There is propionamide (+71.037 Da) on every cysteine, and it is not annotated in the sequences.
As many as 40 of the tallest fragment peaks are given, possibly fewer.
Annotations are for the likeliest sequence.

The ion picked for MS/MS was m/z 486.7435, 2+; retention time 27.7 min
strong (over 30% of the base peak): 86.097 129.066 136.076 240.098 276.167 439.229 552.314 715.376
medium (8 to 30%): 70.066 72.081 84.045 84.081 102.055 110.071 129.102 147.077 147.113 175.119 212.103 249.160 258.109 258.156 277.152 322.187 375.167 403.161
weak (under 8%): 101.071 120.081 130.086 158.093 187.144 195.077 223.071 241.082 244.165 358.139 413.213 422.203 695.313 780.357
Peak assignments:
| m/z | ion |
|---|---|
| 175.119 | y_1 +R |
| 276.167 | y_2 +T |
| 439.229 | y_3 +Y |
| 552.314 | y_4 +L |
| 715.376 | y_5 +Y |
| 258.109 | b_2 +EQ |
| 158.093 | y_1-NH3 |
| 258.156 | y_2-H2O |
| 422.203 | y_3-NH3 |
| 413.213 | y_6-H2O^2 |
| 240.098 | b_2-H2O |
| 241.082 | b_2-NH3 |
| 403.161 | b_3-H2O |
| 780.357 | b_6-H2O |
| 102.055 | a_1 |
| 249.160 | YL-CO internal |
| 277.152 | YL internal |
| 84.045 | E-H2O immonium |
| 86.097 | L/I immonium |
| 101.071 | Q immonium |
| 136.076 | Y immonium |
Sequences that fit:
- EQYLYTR (confidence 99%)
Modified residues: none; Elemental formula: C44H65N11O14; Error: +1.2 ppm; Share of listed intensity explained: 75%; Bond coverage: 5 of 6; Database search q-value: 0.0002; Observed mass: 971.472 Da; Order not fixed by the main ion series: E1-Q2

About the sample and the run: Sample organism: Bos taurus. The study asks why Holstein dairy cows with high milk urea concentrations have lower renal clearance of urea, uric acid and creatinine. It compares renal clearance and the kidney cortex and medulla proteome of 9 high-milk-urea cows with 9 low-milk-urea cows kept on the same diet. Recorded for this sample: strain: German Holstein; material: kidney cortex and medulla; medium: total mixed ration, 15% crude protein. The enzyme used for digestion was trypsin. These spectra were measured on Q Exactive HF.